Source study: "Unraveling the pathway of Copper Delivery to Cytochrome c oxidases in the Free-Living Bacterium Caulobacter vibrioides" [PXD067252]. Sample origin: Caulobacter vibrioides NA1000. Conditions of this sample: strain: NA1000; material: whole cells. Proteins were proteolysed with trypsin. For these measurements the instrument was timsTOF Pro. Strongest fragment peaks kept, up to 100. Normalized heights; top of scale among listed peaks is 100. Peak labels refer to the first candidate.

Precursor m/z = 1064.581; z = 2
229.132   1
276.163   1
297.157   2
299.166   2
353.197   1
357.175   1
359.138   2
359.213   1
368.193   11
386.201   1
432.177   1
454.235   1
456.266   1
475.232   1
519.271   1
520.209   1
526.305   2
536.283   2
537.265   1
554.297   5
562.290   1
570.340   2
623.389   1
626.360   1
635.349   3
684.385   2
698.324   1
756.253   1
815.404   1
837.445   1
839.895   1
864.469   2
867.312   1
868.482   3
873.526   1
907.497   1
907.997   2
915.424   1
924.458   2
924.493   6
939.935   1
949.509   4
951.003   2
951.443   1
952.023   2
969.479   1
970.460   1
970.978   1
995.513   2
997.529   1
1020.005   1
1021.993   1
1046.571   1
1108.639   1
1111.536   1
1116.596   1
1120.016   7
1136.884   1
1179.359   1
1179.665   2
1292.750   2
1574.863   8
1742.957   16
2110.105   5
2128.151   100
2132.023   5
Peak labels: 276.16 = y2; 297.16 = b3-18; 368.19 = b4-18; 386.20 = b4; 536.28 = b6-18; 537.27 = b6-17; 554.30 = b6; 626.36 = y6; 907.50 = y20(2+); 908.00 = y20(2+) iso1; 924.49 = y10; 949.51 = b10; 951.00 = y21(2+); 995.51 = y11; 1116.60 = b12-17; 1179.67 = y13; 1292.75 = y14; 1574.86 = y17; 1742.96 = y19; 2128.15 = parent
Interpretation: NLSAPAPGQIALAGPSGGPPVTR
Posterior probability: 90%
Modified residues: none
Matched intensity: 69%
Bond coverage: 10 of 22
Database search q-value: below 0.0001
Source protein: Flagellar M-ring protein (fliF, Q04954)
Position in protein: 439-461
Taxon: Caulobacter vibrioides
Order taken from the database: N1-L2, P5-A6, P7-Q9, A11-L12, G14-G17, G18-V21, T22-R23